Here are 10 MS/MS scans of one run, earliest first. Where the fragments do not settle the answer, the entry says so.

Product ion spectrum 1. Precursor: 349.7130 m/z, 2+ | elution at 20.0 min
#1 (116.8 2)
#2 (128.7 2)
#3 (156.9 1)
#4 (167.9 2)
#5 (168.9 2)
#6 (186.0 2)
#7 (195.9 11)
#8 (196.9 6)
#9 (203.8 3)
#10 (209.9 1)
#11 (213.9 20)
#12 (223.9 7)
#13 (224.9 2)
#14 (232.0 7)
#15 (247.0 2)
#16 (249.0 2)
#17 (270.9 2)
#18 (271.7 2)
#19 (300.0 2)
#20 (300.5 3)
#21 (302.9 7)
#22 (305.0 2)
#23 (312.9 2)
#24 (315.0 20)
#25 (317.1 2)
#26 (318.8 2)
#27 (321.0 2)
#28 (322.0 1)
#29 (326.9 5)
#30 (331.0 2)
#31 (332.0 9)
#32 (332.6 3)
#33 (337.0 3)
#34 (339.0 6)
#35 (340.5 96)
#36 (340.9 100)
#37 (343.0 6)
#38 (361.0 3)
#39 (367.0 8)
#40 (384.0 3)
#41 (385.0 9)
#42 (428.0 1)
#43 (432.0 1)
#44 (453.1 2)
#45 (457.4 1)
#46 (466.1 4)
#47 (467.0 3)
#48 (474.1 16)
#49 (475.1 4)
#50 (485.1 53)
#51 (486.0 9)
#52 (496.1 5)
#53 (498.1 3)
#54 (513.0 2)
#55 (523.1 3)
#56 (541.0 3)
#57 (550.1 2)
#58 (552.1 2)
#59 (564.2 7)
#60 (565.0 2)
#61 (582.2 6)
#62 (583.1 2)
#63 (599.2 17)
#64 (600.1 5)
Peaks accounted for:
315.0	y3 +PAK
485.1	y5 +GL
599.2	y6 +N
213.9	b2 +VN
384.0	b4 +GL
582.2	y6-NH3
195.9	b2-H2O
367.0	b4-NH3
340.9	precursor-H2O++
486.0	y5 isotope
583.1	y6-NH3 isotope
600.1	y6 isotope
Best match: VNGLPAK [tentative, 55%]

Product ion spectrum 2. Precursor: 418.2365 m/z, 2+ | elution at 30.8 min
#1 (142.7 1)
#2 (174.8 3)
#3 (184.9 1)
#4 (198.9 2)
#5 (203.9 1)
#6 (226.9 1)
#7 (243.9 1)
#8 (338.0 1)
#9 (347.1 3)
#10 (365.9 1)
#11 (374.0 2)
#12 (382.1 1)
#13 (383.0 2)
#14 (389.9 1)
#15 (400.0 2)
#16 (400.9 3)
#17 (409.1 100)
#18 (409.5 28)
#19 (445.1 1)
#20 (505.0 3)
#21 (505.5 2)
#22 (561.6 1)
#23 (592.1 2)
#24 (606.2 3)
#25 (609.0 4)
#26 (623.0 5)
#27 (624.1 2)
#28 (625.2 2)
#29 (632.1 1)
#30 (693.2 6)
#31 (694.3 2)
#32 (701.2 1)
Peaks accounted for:
592.1	y6
693.2	y7 +T
347.1	y7++
383.0	y8++ +A
409.1	precursor-H2O++
694.3	y7 isotope
Best match: AATFAAVGK [leaning, 65%]

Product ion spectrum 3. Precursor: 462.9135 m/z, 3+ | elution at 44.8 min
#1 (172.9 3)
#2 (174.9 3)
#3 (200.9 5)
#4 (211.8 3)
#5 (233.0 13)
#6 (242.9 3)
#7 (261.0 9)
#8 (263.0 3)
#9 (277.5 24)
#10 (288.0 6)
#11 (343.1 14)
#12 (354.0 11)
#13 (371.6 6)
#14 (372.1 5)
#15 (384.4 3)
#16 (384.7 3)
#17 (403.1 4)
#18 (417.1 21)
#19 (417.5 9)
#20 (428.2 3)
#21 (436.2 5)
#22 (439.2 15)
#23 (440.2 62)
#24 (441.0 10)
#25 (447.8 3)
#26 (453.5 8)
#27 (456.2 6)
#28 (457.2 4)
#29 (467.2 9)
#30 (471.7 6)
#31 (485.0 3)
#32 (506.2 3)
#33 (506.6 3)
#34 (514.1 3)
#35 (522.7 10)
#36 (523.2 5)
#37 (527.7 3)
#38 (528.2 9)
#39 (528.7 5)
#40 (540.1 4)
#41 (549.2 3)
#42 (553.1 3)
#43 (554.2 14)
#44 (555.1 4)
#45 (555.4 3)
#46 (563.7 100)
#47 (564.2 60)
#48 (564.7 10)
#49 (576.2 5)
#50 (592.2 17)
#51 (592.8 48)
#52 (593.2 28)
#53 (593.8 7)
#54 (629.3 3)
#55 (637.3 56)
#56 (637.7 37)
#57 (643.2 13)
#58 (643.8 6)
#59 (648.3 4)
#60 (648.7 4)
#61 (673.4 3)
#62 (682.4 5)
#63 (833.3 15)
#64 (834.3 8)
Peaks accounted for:
174.9	y1 +R
343.1	y3 +PA
554.2	y5 +PN
277.5	y5++
428.2	y8++ +PGF
506.2	y9++ +R
563.7	y10++ +D
637.3	y11++ +F
261.0	b2 +IF
629.3	b5 +DRP
833.3	b7 +GF
417.1	b7++
522.7	b9++ +PN
439.2	y4-H2O
440.2	y4-NH3
233.0	a2
441.0	y4-NH3 isotope
555.1	y5 isotope
834.3	b7 isotope
Best match: IFDRPGFPNPAR [confident, 99%]

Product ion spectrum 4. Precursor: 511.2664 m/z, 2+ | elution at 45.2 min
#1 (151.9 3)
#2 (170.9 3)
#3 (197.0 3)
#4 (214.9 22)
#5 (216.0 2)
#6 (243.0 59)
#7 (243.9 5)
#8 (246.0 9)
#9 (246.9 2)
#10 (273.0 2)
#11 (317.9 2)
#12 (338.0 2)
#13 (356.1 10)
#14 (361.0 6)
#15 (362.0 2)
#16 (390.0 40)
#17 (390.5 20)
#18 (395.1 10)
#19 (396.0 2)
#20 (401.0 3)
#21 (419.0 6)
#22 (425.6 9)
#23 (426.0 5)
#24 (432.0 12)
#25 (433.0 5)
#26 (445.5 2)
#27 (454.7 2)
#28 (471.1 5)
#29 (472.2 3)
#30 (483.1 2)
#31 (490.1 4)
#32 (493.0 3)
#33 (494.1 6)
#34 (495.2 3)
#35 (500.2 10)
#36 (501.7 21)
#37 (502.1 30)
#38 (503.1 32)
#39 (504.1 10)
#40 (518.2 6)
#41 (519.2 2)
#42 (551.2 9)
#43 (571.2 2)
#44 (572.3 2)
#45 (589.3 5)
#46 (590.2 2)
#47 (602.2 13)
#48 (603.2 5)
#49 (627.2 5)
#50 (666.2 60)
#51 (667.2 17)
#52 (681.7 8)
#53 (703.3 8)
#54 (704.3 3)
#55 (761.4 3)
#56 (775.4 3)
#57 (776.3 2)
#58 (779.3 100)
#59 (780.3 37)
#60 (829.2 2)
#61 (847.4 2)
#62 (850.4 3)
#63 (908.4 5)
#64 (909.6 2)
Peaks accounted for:
361.0	y3 +ADR
666.2	y6 +FGT
779.3	y7 +I
390.0	y7++
908.4	y8 +E
243.0	b2 +LE
356.1	b3 +I
503.1	b4 +F
847.4	b8
214.9	a2
362.0	y3 isotope
504.1	b4 isotope
667.2	y6 isotope
780.3	y7 isotope
909.6	y8 isotope
Best match: LEIFGTADR [tentative, 60%]

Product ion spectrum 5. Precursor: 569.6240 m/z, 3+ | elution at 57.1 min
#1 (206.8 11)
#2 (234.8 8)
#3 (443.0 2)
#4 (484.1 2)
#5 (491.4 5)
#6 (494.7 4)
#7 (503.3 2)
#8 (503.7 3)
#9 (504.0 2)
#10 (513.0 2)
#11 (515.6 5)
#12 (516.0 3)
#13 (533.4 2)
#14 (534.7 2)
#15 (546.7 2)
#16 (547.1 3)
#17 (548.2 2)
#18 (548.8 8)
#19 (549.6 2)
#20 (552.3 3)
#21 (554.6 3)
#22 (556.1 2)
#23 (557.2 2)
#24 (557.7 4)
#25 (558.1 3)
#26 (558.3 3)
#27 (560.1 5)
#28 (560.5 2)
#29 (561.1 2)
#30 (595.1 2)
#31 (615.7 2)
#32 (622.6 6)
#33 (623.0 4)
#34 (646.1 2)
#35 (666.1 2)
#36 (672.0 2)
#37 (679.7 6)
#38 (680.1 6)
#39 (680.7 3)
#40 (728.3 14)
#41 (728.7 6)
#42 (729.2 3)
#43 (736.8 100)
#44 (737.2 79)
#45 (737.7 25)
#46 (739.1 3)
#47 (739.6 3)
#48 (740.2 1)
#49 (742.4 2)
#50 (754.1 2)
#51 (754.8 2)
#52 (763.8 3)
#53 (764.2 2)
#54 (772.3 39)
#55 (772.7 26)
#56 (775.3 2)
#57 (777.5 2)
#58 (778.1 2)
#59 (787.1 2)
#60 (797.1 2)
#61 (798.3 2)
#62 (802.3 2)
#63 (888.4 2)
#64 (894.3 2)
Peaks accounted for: -
Best match: no peptide assigned

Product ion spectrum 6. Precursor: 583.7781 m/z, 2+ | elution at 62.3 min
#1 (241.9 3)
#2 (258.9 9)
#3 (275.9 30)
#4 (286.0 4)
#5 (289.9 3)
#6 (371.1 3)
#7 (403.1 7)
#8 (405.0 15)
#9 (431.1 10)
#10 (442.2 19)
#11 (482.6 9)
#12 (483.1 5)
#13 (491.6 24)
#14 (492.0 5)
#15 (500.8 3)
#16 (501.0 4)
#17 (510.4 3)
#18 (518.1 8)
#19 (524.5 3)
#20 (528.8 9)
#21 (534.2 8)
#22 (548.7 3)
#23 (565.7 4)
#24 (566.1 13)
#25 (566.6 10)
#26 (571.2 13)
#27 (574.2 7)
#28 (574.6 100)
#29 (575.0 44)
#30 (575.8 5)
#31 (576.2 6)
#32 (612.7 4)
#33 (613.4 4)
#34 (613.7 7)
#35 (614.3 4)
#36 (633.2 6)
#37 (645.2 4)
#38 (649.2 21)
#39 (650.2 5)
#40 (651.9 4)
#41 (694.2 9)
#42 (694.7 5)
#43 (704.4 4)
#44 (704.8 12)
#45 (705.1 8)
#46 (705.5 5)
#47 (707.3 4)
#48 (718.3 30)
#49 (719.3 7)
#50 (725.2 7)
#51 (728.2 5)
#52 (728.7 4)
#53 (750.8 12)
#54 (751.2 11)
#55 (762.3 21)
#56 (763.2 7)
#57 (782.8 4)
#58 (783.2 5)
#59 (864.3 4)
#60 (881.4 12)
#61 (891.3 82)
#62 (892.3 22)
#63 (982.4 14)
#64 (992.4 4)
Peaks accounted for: -
Best match: no confident match

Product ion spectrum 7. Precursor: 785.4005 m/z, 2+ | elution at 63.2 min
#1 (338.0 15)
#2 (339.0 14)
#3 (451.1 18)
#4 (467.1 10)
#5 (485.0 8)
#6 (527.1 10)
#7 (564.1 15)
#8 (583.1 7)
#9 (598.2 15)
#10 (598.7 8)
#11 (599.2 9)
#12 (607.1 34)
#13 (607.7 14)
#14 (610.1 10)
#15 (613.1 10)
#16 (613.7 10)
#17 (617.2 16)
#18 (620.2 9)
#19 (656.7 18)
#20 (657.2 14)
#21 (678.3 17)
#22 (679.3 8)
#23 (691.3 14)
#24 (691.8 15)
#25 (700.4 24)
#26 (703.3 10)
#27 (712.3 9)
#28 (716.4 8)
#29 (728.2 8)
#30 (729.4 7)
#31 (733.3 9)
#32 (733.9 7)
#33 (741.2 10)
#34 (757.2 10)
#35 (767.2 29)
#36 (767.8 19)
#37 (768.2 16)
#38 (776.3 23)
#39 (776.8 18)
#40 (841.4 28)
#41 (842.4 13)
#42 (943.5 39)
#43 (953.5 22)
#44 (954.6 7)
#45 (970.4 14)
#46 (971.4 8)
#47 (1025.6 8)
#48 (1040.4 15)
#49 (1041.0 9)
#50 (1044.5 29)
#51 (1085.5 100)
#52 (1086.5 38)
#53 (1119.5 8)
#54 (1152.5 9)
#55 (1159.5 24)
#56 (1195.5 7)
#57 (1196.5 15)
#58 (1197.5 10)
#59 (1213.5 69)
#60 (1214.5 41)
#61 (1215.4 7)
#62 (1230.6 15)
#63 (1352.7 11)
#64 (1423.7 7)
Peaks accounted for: -
Best match: unknown

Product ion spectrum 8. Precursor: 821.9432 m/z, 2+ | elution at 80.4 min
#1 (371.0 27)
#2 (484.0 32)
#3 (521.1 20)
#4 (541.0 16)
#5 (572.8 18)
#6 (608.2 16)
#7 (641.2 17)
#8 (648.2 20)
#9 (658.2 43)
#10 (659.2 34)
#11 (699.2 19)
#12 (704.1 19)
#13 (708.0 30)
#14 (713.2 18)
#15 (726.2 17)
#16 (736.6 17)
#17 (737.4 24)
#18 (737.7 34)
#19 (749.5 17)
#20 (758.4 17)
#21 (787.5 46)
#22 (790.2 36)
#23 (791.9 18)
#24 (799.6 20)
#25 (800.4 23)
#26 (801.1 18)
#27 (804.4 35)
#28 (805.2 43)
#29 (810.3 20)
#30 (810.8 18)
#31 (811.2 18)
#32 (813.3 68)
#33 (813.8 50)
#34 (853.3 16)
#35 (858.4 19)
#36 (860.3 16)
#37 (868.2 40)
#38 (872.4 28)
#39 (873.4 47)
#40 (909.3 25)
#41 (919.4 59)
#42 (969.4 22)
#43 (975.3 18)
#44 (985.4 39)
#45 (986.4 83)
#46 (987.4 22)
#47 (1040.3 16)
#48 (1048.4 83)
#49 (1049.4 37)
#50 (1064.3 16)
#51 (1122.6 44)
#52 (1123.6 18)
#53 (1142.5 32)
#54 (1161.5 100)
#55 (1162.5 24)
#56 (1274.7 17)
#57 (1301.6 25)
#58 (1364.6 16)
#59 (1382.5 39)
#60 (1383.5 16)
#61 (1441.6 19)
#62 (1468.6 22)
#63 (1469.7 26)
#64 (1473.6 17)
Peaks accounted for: -
Best match: unidentified

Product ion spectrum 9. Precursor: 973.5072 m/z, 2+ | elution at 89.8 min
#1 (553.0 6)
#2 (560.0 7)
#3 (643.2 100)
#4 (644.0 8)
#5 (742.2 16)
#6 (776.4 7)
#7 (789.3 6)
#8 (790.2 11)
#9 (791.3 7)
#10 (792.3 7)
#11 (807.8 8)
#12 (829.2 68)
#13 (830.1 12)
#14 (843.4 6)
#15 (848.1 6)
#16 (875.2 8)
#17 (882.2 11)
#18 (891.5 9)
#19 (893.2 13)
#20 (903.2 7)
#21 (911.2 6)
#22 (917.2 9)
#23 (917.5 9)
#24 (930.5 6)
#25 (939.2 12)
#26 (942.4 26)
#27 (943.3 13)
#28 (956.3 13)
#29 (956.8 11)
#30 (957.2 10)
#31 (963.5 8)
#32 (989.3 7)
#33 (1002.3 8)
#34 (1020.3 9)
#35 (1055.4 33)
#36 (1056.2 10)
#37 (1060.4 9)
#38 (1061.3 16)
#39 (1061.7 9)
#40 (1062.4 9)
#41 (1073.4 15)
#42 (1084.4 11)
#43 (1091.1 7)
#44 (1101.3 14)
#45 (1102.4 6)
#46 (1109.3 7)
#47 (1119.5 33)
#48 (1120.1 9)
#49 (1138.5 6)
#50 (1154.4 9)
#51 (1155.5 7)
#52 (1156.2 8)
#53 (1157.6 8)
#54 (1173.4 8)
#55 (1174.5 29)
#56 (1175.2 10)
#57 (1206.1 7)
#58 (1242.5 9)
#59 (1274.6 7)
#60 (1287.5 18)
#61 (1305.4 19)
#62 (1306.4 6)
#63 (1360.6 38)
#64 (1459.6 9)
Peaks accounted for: -
Best match: unassigned

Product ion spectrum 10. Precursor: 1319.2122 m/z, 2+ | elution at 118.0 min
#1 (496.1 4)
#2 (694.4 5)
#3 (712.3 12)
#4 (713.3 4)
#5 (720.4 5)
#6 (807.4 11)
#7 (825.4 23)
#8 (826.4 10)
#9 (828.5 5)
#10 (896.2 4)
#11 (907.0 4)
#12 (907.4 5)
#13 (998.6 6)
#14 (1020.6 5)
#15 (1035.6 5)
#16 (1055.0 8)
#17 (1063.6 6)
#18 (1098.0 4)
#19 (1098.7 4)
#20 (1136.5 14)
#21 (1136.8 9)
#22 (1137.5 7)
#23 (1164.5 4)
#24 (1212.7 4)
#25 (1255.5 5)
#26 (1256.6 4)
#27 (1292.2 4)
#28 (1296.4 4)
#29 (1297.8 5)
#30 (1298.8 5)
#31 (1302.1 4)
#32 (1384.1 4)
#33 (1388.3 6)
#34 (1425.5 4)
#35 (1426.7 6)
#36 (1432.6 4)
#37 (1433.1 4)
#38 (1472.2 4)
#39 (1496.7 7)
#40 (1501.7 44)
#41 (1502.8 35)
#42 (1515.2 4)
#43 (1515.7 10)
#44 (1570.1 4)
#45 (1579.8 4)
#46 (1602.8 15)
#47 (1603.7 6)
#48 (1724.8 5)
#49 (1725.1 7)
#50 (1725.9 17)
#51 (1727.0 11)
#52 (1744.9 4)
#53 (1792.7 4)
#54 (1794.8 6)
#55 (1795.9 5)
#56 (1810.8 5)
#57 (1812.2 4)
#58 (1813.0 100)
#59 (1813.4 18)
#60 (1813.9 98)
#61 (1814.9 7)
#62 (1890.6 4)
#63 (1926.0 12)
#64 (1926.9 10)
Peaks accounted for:
720.4	y7
1501.7	y14
1602.8	y15 +T
1813.0	y17 +PL
907.0	y17++
1926.0	y18 +L
712.3	b7
825.4	b8 +L
1035.6	b10 +PL
1136.5	b11 +T
1794.8	y17-H2O
694.4	b7-H2O
807.4	b8-H2O
1579.8	a16
713.3	b7 isotope
826.4	b8 isotope
1502.8	y14 isotope
1603.7	y15 isotope
1926.9	y18 isotope
Best match: TDILVGLLPLTPETSGFYNAGLFAK [fairly confident, 90%]

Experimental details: The sample comes from Rhizobium cf. leguminosarum. Experimental condition: material: whole cell lysate; treatment: sulfoquinovose. The proteins were cleaved with trypsin. Fragmentation by CID; spectra measured on LTQ Orbitrap Elite. Fragment m/z values are accurate only to about 0.5.